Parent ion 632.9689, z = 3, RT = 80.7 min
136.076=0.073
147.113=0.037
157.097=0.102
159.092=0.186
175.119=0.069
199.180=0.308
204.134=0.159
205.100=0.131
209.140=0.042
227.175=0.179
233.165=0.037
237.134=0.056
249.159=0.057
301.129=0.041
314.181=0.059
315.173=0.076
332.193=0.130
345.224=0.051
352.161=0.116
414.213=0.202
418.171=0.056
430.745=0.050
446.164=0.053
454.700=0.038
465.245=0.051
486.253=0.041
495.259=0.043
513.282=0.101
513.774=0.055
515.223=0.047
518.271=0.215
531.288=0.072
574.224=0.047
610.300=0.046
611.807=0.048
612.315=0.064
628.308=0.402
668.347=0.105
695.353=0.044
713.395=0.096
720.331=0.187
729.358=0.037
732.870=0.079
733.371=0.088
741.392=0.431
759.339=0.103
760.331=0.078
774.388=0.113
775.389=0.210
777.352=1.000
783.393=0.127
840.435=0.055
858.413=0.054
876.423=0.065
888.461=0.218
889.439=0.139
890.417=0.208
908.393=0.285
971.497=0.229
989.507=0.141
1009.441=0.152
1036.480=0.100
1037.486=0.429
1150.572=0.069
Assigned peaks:
147.113 → y1+ +K
204.134 → y2+ +G
332.193 → y3+ +Q
518.271 → y4+ +W
720.331 → y6+ +SD
777.352 → y7+ +G
908.393 → y8+ +M
454.700 → y8++
1009.441 → y9+ +T
414.213 → b3+ +LYH
513.282 → b4+ +V
628.308 → b5+ +D
741.392 → b6+ +I
888.461 → b7+ +F
989.507 → b8+ +T
495.259 → b8++
314.181 → y3-H2O+
759.339 → y7-H2O+
760.331 → y7-NH3+
610.300 → b5-H2O+
971.497 → b8-H2O+
486.253 → b8-H2O++
249.159 → a2+
713.395 → a6+
209.140 → internal HV-CO
237.134 → internal HV
301.129 → internal YH
352.161 → internal HVD
446.164 → internal GSDW
465.245 → internal HVDI
515.223 → internal YHVD
136.076 → imm(Y)
159.092 → imm(W)
Call: LYHVDIFTMGSDWQGK
How sure: very strong, 99%
Alternatives: none found
Theoretical neutral mass: 1895.8876 Da
Mass error: -1.4 ppm
Share of listed intensity explained: 61%
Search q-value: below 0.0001
Taxon: Paracoccus denitrificans
Order not fixed by the main ion series: L1-H3, S11-D12

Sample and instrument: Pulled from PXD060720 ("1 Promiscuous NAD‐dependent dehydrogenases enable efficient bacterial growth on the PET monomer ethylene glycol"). Taxonomy: Paracoccus denitrificans SD1. Proteolytic enzyme: trypsin. Spectra from Orbitrap Exploris 480, fragmentation method HCD.